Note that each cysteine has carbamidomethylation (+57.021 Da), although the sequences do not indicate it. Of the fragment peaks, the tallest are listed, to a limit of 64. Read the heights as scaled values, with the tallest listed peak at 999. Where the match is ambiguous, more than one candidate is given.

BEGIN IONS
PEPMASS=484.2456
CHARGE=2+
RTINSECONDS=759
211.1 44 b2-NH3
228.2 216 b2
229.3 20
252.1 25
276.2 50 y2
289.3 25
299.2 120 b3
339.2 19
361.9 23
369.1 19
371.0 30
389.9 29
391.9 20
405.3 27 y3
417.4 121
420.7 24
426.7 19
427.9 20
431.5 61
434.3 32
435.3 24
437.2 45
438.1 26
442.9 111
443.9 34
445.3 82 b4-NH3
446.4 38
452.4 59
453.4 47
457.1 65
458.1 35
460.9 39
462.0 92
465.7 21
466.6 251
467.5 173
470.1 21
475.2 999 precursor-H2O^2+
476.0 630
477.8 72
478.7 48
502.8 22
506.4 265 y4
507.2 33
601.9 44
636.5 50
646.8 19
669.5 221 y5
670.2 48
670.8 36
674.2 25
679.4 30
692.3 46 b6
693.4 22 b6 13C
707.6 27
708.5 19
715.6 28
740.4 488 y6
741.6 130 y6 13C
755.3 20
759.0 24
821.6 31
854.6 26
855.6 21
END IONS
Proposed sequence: LNAYTETR, probability 0.99
Modifications: none
Theoretical neutral mass: 966.4771 Da
Precursor error: -0.4 ppm
Intensity explained: 49%
Backbone bonds with an ion: 5 of 7
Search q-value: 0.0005
Precursor neutral mass: 966.477 Da
Residues whose order the peaks leave open: L1-N2, T7-R8

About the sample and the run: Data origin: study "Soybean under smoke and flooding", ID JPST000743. Conditions of this sample: organism: Glycine max. Proteolysis was carried out with trypsin. Data were collected on LTQ Orbitrap. Fragments were measured at unit resolution, so match them within 0.5 m/z.